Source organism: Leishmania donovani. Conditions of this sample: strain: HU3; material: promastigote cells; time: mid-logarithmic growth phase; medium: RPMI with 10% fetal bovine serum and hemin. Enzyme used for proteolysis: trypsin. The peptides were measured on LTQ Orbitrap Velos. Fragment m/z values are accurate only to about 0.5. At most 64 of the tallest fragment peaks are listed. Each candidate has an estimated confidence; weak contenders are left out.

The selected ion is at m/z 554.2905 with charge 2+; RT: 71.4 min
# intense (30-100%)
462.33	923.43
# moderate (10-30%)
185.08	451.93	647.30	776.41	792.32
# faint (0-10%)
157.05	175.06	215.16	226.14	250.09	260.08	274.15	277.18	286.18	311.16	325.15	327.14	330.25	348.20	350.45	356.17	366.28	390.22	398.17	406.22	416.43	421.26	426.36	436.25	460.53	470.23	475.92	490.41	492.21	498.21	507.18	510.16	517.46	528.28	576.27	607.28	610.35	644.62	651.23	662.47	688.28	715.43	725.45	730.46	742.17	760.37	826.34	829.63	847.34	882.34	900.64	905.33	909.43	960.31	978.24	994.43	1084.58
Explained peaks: 157.05 = a2, 185.08 = b2, 348.20 = y3, 462.33 = y8++, 470.23 = a5, 498.21 = b5, 610.35 = y5, 725.45 = y6, 760.37 = b7, 826.34 = y7, 847.34 = b8, 905.33 = y8-H2O, 923.43 = y8
Call: ALPTDYVSNK
Certainty: 0.99
Elemental formula: C49H78N12O17
Monoisotopic mass: 1106.5608 Da
Precursor mass error: +5.1 ppm
Matched intensity: 45%
Bond coverage: 6 of 9
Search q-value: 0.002
Measured neutral mass: 1106.566 Da
Residues the ladder does not order: A1-L2, Y6-V7, N9-K10